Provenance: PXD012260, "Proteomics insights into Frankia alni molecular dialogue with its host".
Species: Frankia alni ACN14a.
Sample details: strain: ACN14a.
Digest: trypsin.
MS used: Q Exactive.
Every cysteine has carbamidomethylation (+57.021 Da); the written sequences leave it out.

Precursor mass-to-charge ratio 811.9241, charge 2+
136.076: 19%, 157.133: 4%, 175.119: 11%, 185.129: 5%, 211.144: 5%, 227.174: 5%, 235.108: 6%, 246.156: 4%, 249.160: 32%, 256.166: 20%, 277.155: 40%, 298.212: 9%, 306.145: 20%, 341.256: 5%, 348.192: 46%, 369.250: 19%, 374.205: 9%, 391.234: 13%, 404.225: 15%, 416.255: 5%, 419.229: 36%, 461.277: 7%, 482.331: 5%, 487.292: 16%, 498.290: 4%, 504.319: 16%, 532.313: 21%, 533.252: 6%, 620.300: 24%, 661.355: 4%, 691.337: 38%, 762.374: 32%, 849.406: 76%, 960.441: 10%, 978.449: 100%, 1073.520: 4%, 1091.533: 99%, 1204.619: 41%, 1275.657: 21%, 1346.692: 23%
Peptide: LYAALLESAASESAAR - high
Modified residues: none
Molecular formula: C70H115N19O25
Calculated mass: 1621.8312 Da
Bond coverage: 12 of 15
Species: Frankia alni
Order taken from the database: L1-Y2, S11-E12, S13-A14
Fragment annotation:
136.076: 19% [immonium Y], 157.133: 4% [internal AL-28], 175.119: 11% [y1], 185.129: 5% [internal AL], 211.144: 5% [n/a], 227.174: 5% [internal LL], 235.108: 6% [internal YA], 246.156: 4% [y2], 249.160: 32% [a2], 256.166: 20% [internal AAL], 277.155: 40% [b2], 298.212: 9% [internal ALL], 306.145: 20% [internal YAA], 341.256: 5% [n/a], 348.192: 46% [b3], 369.250: 19% [internal AALL], 374.205: 9% [n/a], 391.234: 13% [a4], 404.225: 15% [y4], 416.255: 5% [n/a], 419.229: 36% [b4], 461.277: 7% [n/a], 482.331: 5% [n/a], 487.292: 16% [n/a], 498.290: 4% [n/a], 504.319: 16% [a5], 532.313: 21% [b5], 533.252: 6% [n/a], 620.300: 24% [y6], 661.355: 4% [n/a], 691.337: 38% [y7], 762.374: 32% [y8], 849.406: 76% [y9], 960.441: 10% [y10-18], 978.449: 100% [y10], 1073.520: 4% [y11-18], 1091.533: 99% [y11], 1204.619: 41% [y12], 1275.657: 21% [y13], 1346.692: 23% [y14]